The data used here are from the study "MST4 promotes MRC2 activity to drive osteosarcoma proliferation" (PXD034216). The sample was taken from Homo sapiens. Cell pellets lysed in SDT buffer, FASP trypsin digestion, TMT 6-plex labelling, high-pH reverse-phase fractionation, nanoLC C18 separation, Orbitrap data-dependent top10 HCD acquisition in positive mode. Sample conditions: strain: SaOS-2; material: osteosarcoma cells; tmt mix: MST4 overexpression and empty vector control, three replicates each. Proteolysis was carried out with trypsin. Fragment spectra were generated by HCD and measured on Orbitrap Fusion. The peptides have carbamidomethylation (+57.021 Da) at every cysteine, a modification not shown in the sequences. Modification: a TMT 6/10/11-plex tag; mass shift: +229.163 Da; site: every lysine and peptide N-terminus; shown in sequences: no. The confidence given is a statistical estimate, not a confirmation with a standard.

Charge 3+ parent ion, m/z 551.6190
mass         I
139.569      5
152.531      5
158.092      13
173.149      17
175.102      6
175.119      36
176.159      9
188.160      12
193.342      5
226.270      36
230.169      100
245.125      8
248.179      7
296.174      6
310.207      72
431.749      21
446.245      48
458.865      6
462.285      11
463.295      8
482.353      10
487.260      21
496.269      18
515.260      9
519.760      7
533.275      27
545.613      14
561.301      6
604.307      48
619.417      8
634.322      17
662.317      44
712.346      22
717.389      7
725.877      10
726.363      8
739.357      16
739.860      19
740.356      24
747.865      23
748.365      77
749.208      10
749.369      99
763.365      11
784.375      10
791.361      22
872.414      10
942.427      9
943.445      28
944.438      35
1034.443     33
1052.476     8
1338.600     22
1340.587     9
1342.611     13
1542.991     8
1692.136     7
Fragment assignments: 175.119 (y1+ +R), 310.207 (y3++ +KS), 431.749 (y5++ +QD), 496.269 (y6++ +E), 604.307 (y8++ +SE), 446.245 (b2+ +TD), 533.275 (b3+ +S), 662.317 (b4+ +E), 791.361 (b5+ +E), 1034.443 (b7+ +QD), 158.092 (y1-NH3+), 245.125 (y2-NH3+), 487.260 (y6-H2O++), 515.260 (b3-H2O+), 634.322 (a4+), 763.365 (a5+), 545.613 (precursor-H2O+++), 230.169 (tag ion)
Shortlist:
* TDSEEQDKSR (prob. 0.99)
Molecular formula: C61[13C]8H115N17[15N]2O27
Theoretical neutral mass: 1651.8419 Da
Mass error: -4.1 ppm
Intensity explained: 47%
Cleavages seen: 6 of 9
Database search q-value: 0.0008
Organism: Homo sapiens
Measured neutral mass: 1651.835 Da